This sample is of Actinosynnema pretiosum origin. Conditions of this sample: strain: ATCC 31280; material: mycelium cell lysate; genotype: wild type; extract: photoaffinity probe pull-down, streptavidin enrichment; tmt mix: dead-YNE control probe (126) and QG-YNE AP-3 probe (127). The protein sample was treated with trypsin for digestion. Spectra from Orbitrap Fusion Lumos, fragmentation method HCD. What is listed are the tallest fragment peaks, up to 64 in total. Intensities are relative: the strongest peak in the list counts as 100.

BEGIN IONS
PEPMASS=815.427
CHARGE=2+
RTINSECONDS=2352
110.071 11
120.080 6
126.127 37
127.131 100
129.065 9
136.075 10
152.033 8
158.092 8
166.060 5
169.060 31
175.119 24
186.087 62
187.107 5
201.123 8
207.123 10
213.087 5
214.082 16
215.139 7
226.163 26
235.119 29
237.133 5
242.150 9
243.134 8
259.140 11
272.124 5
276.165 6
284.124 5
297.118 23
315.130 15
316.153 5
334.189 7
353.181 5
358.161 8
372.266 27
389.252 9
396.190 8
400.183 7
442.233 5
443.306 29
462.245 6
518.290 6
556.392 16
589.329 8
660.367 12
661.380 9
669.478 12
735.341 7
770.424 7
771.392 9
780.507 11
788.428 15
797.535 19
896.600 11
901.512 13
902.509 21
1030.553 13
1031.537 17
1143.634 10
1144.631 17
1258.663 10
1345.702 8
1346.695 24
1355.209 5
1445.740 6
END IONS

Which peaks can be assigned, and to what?
ion	m/z
y1	175.119
y2	276.165
y3	389.252
y4	518.290
y5	589.329
y6	660.367
y7	788.428
y8	901.512
y9	1030.553
y10	1143.634
y11	1258.663
y12	1345.702
b2	186.087
y2-NH3	259.140
y7-H2O	770.424
y7-NH3	771.392
b2-NH3	169.060
a2	158.092
internal AAE	272.124
internal SDL	316.153
internal DLE	358.161
internal QAAE	400.183

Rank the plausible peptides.
GQVSDLEIQAAEITR
Posterior probability: 0.99